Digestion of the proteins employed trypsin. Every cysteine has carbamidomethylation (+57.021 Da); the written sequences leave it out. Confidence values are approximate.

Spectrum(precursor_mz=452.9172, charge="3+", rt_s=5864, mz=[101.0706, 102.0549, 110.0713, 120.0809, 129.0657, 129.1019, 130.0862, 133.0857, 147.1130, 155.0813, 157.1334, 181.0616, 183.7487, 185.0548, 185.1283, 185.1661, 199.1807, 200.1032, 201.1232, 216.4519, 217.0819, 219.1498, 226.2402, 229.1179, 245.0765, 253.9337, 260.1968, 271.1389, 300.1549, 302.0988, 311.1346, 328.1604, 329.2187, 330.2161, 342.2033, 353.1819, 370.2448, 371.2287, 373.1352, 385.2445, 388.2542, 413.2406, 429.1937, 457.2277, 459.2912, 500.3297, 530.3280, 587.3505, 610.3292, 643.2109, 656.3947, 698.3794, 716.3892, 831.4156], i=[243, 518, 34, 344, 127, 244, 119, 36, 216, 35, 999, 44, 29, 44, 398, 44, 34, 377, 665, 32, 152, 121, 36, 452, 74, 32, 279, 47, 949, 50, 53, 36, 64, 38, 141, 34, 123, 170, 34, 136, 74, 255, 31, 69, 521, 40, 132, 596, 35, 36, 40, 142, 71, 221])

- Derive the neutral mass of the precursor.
  In daltons, 1355.730, from (m/z − 1.00728) × 3.

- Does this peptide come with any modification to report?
  No, nothing to report.

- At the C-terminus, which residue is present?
  Lysine [K].

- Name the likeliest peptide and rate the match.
  AIDLIDEGAAQLK - 99%

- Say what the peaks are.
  [(101.0706, "imm(Q)"), (102.0549, "imm(E)"), (129.0657, "internal GA"), (129.1019, "y(1)-H2O"), (130.0862, "y(1)-NH3"), (147.1130, "y(1)"), (157.1334, "a(2)"), (185.1283, "b(2)"), (200.1032, "internal AQ"), (201.1232, "internal ID-CO"), (217.0819, "internal DE-CO"), (229.1179, "internal ID"), (245.0765, "internal DE"), (260.1968, "y(2)"), (271.1389, "internal AAQ"), (300.1549, "b(3)"), (302.0988, "internal DEG"), (328.1604, "internal GAAQ"), (342.2033, "internal IDL"), (370.2448, "y(3)-H2O"), (371.2287, "y(3)-NH3"), (373.1352, "internal DEGA"), (385.2445, "a(4)"), (388.2542, "y(3)"), (413.2406, "b(4)"), (457.2277, "internal DLID"), (459.2912, "y(4)"), (530.3280, "y(5)"), (587.3505, "y(6)"), (698.3794, "y(7)-H2O"), (716.3892, "y(7)"), (831.4156, "y(8)")]

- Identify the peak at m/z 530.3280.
  m/z 530.3280 is assigned as y(5), that is, the last 5 residues (AAQLK), charge 1+.

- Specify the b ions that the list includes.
  b2, b3 and b4.

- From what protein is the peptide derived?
  Chaperone protein ClpB (clpB, P71404, Helicobacter pylori), residues 387 to 399.